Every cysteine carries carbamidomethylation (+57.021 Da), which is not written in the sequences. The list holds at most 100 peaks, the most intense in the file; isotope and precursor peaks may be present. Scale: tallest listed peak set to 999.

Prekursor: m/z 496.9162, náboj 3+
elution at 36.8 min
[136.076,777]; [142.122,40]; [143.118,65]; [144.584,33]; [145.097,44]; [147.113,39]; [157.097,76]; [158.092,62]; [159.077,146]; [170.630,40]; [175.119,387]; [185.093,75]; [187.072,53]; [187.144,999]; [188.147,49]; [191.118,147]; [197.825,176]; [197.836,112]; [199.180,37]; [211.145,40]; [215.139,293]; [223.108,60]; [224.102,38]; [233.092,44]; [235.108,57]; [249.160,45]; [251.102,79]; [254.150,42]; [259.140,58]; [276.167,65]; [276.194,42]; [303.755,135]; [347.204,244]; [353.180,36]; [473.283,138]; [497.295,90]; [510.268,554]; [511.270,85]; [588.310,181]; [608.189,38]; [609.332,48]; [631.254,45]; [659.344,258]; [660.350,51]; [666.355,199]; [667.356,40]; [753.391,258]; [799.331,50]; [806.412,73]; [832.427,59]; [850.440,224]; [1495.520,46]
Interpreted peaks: 136.076: Imm-Y, 157.097: internal-GV, 158.092: y1-NH3, 175.119: y1, 185.093: internal-SP, 187.144: a2, 188.147: a2+i, 215.139: b2, 223.108: internal-YS-CO, 233.092: internal-YS-H2O, 235.108: internal-YA, 251.102: internal-YS, 259.140: y2-NH3, 276.167: y2, 347.204: y3, 510.268: y4, 511.270: y4+i, 609.332: y5, 666.355: y6, 667.356: y6+i, 753.391: y7, 832.427: y8-H2O, 850.440: y8
Peptide: TLYSSSPSGVYATR 0.99
Modified residues: none | Error: +0.8 ppm | Matched intensity: 68% | Protein: Vimentin (VIM, F7B5C4) | Protein positions: 51-64 | Observed mass: 1487.727 Da

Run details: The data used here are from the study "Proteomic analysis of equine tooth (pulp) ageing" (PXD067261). The sample was sourced from Equus caballus. Experimental condition: material: dental pulp of cheek tooth; extract: guanidine hydrochloride extract. Peptides were produced with trypsin as the protease. Acquisition instrument: Q Exactive HF.